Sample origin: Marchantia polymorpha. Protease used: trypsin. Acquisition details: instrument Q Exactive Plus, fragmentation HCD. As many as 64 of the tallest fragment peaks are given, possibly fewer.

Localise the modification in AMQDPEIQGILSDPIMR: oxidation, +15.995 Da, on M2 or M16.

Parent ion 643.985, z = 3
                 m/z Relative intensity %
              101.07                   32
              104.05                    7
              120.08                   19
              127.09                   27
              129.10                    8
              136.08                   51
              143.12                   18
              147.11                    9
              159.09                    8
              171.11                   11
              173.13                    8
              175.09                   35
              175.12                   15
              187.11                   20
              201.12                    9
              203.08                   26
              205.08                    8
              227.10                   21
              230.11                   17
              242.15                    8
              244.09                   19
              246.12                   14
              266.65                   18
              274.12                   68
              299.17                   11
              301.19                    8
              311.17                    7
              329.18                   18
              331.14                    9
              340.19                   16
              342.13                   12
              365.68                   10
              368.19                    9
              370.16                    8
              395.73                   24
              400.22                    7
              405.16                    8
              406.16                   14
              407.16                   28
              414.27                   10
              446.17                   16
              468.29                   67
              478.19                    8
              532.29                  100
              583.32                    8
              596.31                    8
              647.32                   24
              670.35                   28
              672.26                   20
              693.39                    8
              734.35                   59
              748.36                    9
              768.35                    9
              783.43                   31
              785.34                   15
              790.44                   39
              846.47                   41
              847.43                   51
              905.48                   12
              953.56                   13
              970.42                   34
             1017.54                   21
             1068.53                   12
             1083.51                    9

Answer: M16 (AMQDPEIQGILSDPIM[Oxidation]R). y_4 at 532.29, y_6 at 734.35 and b_9 at 970.42 can be matched with the modification on M16, but not with it on M2.

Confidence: 0.99
Peaks accounted for: [(175.12, "y_1"), (532.29, "y_4"), (266.65, "y_4++"), (647.32, "y_5"), (734.35, "y_6"), (847.43, "y_7"), (1017.54, "y_9"), (203.08, "b_2"), (331.14, "b_3"), (446.17, "b_4"), (672.26, "b_6"), (785.34, "b_7"), (970.42, "b_9"), (1083.51, "b_10"), (468.29, "y_4-CH4SO"), (583.32, "y_5-CH4SO"), (670.35, "y_6-CH4SO"), (783.43, "y_7-CH4SO"), (175.09, "a_2"), (299.17, "internal IQG"), (340.19, "internal PEI"), (342.13, "internal DPE"), (101.07, "imm(Q)"), (104.05, "imm(M)")]